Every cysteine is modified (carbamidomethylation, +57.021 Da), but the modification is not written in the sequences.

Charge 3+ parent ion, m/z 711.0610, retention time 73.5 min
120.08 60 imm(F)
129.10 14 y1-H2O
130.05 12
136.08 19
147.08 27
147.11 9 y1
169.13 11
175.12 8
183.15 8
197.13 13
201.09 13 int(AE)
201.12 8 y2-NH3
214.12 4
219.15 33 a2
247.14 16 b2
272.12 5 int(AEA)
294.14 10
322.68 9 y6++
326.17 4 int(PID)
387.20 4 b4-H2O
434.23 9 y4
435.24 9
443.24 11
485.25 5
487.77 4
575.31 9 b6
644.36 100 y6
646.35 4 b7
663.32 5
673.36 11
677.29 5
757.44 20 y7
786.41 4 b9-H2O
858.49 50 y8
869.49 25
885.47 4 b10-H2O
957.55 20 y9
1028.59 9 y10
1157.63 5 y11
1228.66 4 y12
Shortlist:
#1 FVSAGLAASVAEAVTIPIDTAK (99%)
Molecular formula: C96H159N23O31
Calculated monoisotopic mass: 2130.1572 Da
Error: +1.8 ppm
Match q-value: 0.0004
Organism: Stylophora pistillata

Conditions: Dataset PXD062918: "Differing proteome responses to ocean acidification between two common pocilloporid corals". The analysed material came from Stylophora pistillata. The study asks how two pocilloporid corals, Stylophora pistillata and Pocillopora damicornis, adjust their proteomes to ocean acidification. Colonies were kept for about two months in seawater at control (~480 ppm), moderate (~940 ppm) or high (~2800 ppm) pCO2, and whole-body tissue was analysed by label-free quantitative proteomics with three or more replicates per species and treatment. Sample conditions: material: whole body tissue; treatment: seawater pCO2 ~940 ppm; time: 62 days; medium: seawater at 28 C; method: Q Exactive HF, label-free. Proteolysis was carried out with trypsin. Peptide fragmentation: HCD.